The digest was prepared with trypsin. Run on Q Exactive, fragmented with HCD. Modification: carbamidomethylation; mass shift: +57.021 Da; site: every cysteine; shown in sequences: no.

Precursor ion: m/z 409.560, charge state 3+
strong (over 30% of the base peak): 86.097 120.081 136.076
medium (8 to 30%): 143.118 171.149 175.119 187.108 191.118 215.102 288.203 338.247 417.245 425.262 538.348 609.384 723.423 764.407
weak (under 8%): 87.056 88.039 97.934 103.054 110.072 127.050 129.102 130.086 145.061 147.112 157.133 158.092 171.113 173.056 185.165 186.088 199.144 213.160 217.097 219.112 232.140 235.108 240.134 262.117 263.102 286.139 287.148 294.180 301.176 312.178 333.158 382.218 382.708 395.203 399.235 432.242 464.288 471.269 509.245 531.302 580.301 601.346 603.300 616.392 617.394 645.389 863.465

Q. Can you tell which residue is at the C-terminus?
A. Arginine (R)

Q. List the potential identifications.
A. DGLAFNAIIHR (confidence 99%)

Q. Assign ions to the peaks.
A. 120.081 [Imm-F]; 86.097 [Imm-L/I]; 175.119 [y1]; 191.118 [internal AF-CO]; 425.262 [y3]; 723.423 [y6]; 538.348 [y4]; 609.384 [y5]; 143.118 [internal GL-CO]; 312.178 [y2]; 333.158 [internal AFN]; 219.112 [internal AF]; 88.039 [a1]; 110.072 [Imm-H]; 158.092 [y1-NH3]; 87.056 [Imm-N]; 262.117 [internal FN]; 173.056 [b2]; 471.269 [y8 2+]; 186.088 [internal NA]; 145.061 [a2]; 286.139 [b3]; 171.113 [internal GL]

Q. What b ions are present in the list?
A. b2 and b3.

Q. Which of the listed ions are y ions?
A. y1, y2, y3, y4, y5, y6 and y8.